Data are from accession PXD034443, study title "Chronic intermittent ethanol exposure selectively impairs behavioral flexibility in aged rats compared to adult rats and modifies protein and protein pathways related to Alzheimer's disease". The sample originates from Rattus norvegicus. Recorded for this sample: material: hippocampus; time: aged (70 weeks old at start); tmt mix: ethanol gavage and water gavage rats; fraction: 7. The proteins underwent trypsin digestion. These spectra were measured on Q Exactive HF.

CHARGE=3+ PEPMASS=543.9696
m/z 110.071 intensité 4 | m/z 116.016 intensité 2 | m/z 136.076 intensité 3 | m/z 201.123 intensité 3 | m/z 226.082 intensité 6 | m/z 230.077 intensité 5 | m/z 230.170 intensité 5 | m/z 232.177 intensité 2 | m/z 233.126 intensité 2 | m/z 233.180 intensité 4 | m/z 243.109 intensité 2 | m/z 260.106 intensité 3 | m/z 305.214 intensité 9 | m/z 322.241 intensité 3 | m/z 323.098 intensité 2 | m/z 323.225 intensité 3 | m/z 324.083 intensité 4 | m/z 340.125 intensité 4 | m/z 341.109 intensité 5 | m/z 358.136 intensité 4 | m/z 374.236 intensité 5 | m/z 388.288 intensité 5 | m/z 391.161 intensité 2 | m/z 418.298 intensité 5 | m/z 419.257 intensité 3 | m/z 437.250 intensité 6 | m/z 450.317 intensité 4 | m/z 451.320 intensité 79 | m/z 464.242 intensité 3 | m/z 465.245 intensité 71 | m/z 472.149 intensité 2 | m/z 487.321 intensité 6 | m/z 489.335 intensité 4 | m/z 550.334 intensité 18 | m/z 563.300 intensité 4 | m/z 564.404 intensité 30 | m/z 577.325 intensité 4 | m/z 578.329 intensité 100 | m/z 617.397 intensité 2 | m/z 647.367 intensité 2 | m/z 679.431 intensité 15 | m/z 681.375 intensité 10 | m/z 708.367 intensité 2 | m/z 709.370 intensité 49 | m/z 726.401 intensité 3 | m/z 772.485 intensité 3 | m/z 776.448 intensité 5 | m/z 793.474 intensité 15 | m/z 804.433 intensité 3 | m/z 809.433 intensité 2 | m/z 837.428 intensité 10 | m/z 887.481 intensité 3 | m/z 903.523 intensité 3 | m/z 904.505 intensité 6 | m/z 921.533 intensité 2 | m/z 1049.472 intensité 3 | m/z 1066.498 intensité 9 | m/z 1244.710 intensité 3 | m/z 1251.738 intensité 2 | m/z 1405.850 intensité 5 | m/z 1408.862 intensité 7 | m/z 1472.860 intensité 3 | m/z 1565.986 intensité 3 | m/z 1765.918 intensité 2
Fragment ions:
mz,ion
578.329,b2
451.320,y1
465.245,b1
709.370,b3
564.404,y2
550.334,a2
793.474,y4
679.431,y3
837.428,b4
681.375,a3
305.214,intact tag
1066.498,b6
437.250,a1
904.505,y5-17
230.077,internal ND
776.448,y4-17
358.136,internal QND
903.523,y5-18
260.106,internal MQ
1049.472,b6-17
243.109,internal QN
921.533,y5
809.433,a4
ID: (tmtpro)-C(cam)LMQNDLK(tmtpro) 99%
Modified residues: a TMTpro tag on the N-terminus, carbamidomethylation on C1 and a TMTpro tag on K8 | Monoisotopic mass: 1628.8875 Da | Explained intensity: 76% | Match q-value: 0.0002 | From protein: Rho-associated protein kinase 2 (Rock2, Q62868) | Taxon: Rattus norvegicus | Precursor neutral mass: 1628.887 Da | Order taken from the database: none